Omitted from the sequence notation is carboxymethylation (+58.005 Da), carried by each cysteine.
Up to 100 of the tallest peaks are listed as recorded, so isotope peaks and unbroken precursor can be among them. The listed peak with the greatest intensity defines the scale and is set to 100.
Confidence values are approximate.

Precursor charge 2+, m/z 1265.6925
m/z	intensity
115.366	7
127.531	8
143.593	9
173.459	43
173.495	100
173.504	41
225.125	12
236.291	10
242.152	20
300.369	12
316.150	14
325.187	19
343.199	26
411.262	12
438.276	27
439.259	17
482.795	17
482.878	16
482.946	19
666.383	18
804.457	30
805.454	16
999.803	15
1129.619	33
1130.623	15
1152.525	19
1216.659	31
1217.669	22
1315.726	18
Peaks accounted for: 225.13 = b2-NH3+, 242.15 = b2+, 316.15 = IDS internal, 325.19 = b3-H2O+, 343.20 = b3+, 438.28 = b4-H2O+, 439.26 = b4-NH3+, 666.38 = b6-H2O+, 804.46 = y8+, 805.45 = y8+ M+1, 1129.62 = y11+, 1130.62 = y11+ M+1, 1216.66 = y12+, 1217.67 = y12+ M+1, 1315.73 = y13+
Sequence: QITIIDSPSFIVSPLN[Deamidated]SSSALALR
Match confidence: strong, 85%
Modified residues: deamidation on N16
Chemical formula: C113H188N28O37
Monoisotopic mass: 2529.3690 Da
Precursor error: +0.6 ppm
Share of listed intensity explained: 49%
Species: Homo sapiens
Measured neutral mass: 2529.370 Da

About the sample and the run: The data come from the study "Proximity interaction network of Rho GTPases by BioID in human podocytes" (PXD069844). Origin (species): Homo sapiens. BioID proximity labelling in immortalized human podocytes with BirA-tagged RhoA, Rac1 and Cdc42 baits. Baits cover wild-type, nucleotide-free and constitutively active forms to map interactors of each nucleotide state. Sample conditions: material: immortalized podocytes, streptavidin pulldown. Digested with trypsin. Instrument for these spectra: Orbitrap Fusion.